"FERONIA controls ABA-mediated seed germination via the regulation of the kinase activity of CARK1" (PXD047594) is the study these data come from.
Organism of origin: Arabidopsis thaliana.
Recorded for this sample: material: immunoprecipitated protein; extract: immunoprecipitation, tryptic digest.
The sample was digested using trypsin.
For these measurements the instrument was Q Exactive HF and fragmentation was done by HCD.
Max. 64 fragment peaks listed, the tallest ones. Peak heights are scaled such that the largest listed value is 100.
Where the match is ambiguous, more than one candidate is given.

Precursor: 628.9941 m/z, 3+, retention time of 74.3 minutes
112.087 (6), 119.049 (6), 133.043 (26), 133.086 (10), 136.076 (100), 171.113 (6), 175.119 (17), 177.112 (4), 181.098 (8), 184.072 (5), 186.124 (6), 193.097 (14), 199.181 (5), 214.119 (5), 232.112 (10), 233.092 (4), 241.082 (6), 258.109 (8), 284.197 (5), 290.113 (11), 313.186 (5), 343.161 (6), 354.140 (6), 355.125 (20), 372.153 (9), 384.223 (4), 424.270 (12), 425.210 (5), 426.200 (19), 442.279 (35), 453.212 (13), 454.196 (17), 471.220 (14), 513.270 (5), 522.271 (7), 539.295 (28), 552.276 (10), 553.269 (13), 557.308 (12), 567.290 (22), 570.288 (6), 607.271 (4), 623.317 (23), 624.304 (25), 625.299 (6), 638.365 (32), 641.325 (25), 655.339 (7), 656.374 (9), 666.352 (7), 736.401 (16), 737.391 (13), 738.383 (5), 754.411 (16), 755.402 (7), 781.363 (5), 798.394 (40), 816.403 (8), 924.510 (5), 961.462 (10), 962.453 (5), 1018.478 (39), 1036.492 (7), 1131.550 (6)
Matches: unidentified